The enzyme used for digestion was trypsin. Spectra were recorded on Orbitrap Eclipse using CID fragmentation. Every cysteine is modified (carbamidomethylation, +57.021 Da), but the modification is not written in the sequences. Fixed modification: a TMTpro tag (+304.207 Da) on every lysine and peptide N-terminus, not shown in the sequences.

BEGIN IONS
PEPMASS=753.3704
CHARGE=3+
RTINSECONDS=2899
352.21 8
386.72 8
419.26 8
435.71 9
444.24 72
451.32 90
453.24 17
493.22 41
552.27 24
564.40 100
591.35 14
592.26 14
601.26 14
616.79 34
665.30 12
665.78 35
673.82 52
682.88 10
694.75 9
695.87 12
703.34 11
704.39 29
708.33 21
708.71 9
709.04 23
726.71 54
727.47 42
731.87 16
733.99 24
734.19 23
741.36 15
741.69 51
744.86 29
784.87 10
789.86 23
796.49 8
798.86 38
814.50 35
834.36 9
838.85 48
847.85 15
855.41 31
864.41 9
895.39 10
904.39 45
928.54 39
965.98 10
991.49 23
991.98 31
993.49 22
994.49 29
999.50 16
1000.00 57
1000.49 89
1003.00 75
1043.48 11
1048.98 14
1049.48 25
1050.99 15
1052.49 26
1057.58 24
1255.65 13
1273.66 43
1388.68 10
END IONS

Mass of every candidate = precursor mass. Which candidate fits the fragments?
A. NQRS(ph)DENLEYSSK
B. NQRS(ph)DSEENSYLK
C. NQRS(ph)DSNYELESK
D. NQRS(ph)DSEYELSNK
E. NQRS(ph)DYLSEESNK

Option B. How many b and y ions does each candidate match? 8 for A, 16 for B, 8 for C, 10 for D and 8 for E.

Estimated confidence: high
Annotation: y2+ 564.40 | y1+ 451.32 | b5-H3PO4++ 444.24 | b9-H3PO4++ 673.82 | b11-H2O++ 838.85 | b12++ 904.39 | y8+ 1273.66 | y3+ 727.47 | b5++ 493.22 | y5+ 928.54 | b11-H3PO4++ 798.86 | y4+ 814.50 | b8++ 665.78 | b8-H3PO4++ 616.79 | b12-H3PO4++ 855.41 | y6+ 1057.58 | b7-H3PO4++ 552.27 | b11++ 847.85 | b7-H2O++ 592.26 | b7++ 601.26 | y8-H2O+ 1255.65 | y9+ 1388.68 | b12-H2O++ 895.39 | b4++ 435.71 | b4-H3PO4++ 386.72 | b1+ 419.26 | b3++ 352.21 | y4-H2O+ 796.49